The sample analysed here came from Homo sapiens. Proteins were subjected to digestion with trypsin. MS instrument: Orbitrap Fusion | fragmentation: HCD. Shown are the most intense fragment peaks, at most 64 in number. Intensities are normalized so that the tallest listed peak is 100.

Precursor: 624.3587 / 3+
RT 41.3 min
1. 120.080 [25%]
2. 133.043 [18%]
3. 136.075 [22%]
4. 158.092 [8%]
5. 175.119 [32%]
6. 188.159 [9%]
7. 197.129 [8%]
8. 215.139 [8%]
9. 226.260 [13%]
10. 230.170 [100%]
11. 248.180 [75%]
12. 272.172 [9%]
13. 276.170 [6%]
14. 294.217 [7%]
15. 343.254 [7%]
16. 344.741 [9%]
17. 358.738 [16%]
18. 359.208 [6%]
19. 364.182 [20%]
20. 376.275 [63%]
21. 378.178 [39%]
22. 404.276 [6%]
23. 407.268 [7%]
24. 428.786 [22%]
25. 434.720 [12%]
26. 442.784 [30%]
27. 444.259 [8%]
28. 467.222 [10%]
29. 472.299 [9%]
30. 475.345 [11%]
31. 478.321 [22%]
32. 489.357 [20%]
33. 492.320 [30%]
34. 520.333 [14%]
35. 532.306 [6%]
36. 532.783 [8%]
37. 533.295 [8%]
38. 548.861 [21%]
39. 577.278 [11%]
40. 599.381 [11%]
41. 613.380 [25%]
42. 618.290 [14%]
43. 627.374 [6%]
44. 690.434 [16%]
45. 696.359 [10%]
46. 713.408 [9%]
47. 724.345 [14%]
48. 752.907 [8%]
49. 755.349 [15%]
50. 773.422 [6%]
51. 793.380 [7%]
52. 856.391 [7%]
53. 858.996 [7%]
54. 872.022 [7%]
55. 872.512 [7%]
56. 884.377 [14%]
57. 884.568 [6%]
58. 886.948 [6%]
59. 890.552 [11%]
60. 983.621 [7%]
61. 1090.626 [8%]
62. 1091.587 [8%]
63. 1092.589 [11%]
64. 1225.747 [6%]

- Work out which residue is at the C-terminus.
  K = lysine.

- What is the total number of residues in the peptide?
  The peptide has 14 residues.

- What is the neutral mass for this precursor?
  It is 1870.054 Da, since (m/z − 1.00728) × 3 gives that value.

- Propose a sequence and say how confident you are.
  [TMT6plex]-EDGSHILTVGIGSK[TMT6plex]
Estimated confidence: very strong, 99%

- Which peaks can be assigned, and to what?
  y1 (376.275) | y3 (520.333) | y5 (690.434) | y7 (890.552) | b1 (359.208) | b4 (618.290) | b5 (755.349) | b5²⁺ (378.178) | b6²⁺ (434.720) | b8-H2O²⁺ (532.783) | intact tag (230.170)

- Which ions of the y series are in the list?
  y1, y3, y5 and y7.

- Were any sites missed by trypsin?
  None were missed.

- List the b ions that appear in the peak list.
  b1, b4, b5 and b6.

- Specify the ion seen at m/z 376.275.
  That peak, m/z 376.275, is y1: the last residue (K), charge 1+.